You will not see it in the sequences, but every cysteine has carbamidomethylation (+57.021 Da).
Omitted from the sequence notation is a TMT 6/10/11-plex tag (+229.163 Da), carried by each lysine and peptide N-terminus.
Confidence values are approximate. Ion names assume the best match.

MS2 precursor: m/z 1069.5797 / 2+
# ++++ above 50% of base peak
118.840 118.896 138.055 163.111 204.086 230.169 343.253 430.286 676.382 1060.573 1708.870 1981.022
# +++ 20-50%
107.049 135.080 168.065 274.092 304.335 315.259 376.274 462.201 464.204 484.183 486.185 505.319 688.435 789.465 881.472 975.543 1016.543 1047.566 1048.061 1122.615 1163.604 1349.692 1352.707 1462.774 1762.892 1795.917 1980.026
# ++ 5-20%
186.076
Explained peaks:
m/z 376.274: y1 +K
m/z 505.319: y2 +E
m/z 676.382: y4 +GN
m/z 789.465: y5 +L
m/z 975.543: y6 +W
m/z 1122.615: y7 +F
m/z 1352.707: y9 +TE
m/z 1708.870: y13
m/z 1795.917: y14 +S
m/z 343.253: b1 +L
m/z 430.286: b2 +S
m/z 1016.543: b8
m/z 1163.604: b9 +F
m/z 1349.692: b10 +W
m/z 1462.774: b11 +L
m/z 1762.892: b14 +GNE
m/z 315.259: a1
m/z 1060.573: precursor-H2O(2+)
m/z 230.169: intact tag
Suggested sequence: LSPTGTTEFWLGNEK - 0.99
Mods: only the fixed ones | Monoisotopic mass: 2137.1461 Da | Precursor error: -0.6 ppm | Share of listed intensity explained: 52% | Bond coverage: 9 of 14 | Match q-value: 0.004 | Source protein: Fibrinogen gamma chain (FGG, P02679) | Location: 244-258 | Taxon: Homo sapiens | Neutral mass: 2137.145 Da | Residues the ladder does not order: P3-T6, T7-E8, G12-N13

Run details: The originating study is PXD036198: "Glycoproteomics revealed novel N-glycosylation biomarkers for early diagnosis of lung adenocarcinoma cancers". The sample material stems from Homo sapiens. Sample details: material: blood plasma; extract: HILIC-enriched N-glycopeptides, deglycosylated with PNGase F; mixed groups: stage I lung adenocarcinoma and healthy controls. The digestion used trypsin. Spectra from Q Exactive HF, fragmentation method HCD.